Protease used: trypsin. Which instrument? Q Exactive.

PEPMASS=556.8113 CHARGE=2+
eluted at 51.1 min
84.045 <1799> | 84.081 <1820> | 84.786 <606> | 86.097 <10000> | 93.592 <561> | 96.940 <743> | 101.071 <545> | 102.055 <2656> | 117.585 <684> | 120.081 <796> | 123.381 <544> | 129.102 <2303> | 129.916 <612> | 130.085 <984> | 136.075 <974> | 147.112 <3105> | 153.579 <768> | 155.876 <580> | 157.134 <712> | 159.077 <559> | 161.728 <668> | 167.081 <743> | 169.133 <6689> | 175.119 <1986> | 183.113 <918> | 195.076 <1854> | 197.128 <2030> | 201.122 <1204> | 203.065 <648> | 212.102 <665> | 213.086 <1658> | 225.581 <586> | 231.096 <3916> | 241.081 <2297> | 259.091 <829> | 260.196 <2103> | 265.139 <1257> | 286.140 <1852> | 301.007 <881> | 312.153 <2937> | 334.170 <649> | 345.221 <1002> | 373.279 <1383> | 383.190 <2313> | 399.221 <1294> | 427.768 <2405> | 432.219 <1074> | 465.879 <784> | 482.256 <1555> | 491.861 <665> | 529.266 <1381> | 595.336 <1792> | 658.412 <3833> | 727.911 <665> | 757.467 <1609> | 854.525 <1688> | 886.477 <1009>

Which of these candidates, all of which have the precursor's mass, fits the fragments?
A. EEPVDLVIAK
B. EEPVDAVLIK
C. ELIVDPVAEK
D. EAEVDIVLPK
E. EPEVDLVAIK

B fits best. b and y ions that find a matching peak: 6 for A, 8 for B, 1 for C, 1 for D and 4 for E.

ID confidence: 99%
Peak annotations:
147.112	y(1) +K
260.196	y(2) +I
373.279	y(3) +L
658.412	y(6) +DAV
757.467	y(7) +V
854.525	y(8) +P
427.768	y(8) 2+
259.091	b(2) +EE
129.102	y(1)-H2O
130.085	y(1)-NH3
241.081	b(2)-H2O
102.055	a(1)
231.096	a(2)
286.140	VDA internal
312.153	PVD internal
383.190	PVDA internal
399.221	DAVL internal
482.256	PVDAV internal
84.045	imm. E-H2O
84.081	imm. K-NH3
86.097	imm. L/I